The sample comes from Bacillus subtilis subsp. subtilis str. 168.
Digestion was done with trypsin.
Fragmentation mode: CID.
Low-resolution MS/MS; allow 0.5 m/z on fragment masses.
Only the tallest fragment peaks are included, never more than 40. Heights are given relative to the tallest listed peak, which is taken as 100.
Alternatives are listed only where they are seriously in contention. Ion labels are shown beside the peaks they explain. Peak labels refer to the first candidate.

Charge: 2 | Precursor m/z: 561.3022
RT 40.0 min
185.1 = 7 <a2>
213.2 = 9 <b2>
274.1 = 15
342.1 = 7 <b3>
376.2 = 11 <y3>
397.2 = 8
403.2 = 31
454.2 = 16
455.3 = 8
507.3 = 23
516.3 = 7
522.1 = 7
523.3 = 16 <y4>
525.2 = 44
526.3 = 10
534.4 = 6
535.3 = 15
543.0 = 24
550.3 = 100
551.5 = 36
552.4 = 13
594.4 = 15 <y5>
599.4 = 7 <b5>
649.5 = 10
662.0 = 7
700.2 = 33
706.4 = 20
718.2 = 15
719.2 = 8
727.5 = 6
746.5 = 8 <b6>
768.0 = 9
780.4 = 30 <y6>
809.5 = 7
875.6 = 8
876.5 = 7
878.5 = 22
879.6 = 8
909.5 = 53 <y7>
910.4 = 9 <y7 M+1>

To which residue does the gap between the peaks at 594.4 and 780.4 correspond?
The gap amounts to 186.0; the matching residue is tryptophan (W) at residue mass 186.1.

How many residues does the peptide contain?
Residue count: 9.

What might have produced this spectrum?
VLEWAFTQK
Estimated confidence: firm
Could also be: -

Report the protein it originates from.
Quinolinate synthase (nadA, Q9KWZ1), residues 168 to 176.